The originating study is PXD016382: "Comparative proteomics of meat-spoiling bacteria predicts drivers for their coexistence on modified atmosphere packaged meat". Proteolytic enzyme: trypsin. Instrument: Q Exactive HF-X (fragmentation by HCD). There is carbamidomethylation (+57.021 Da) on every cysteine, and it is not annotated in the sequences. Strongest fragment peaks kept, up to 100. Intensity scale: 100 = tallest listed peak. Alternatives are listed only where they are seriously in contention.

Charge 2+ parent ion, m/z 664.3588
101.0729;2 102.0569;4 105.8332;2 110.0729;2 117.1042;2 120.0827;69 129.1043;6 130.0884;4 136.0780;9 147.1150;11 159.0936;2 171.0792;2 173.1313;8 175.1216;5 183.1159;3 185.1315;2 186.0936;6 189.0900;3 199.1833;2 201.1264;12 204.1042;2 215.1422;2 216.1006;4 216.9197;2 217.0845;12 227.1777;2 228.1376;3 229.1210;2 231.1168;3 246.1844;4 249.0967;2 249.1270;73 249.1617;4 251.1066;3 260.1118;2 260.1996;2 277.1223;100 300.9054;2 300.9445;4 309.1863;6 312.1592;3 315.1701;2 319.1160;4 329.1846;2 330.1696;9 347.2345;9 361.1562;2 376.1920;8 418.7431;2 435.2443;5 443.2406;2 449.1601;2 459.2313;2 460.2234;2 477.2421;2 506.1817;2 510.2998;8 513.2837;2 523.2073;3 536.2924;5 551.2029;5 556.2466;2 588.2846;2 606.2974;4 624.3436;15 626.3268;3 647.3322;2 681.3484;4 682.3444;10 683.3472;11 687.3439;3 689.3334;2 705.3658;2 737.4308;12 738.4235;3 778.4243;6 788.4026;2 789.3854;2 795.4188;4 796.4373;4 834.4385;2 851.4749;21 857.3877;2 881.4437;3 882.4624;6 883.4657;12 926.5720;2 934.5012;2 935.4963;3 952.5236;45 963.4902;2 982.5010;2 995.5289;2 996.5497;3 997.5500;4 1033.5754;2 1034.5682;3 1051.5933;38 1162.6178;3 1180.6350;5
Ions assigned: y1 +K 147.1150 | y2 +V 246.1844 | y3 +T 347.2345 | y4 +Y 510.2998 | y5 +N 624.3436 | y6 +L 737.4308 | y7 +N 851.4749 | y8 +T 952.5236 | y9 +V 1051.5933 | y10 +E 1180.6350 | b2 +FE 277.1223 | b3 +V 376.1920 | b4 +T 477.2421 | y1-18 129.1043 | y1-17 130.0884 | y8-17 935.4963 | y9-18 1033.5754 | y9-17 1034.5682 | y10-18 1162.6178 | b4-18 459.2313 | b6-17 687.3439 | a2 249.1270 | VT-28 internal 173.1313 | VT-18 internal 183.1159 | VT internal 201.1264 | TN internal 216.1006 | NL internal 228.1376 | EV internal 229.1210 | EVT-18 internal 312.1592 | VTN internal 315.1701 | TNL internal 329.1846 | EVT internal 330.1696 | Imm-E 102.0569 | Imm-F 120.0827 | Imm-Y 136.0780
Suggested sequence: FEVTNLNYTVK
Chance of being right: 99%
Modified residues: none; Formula: C61H94N14O19; Calculated monoisotopic mass: 1326.6820 Da; Precursor mass error: +15.9 ppm; Cleavages seen: 10 of 10; Taxon: Brochothrix thermosphacta; Residues whose order the peaks leave open: none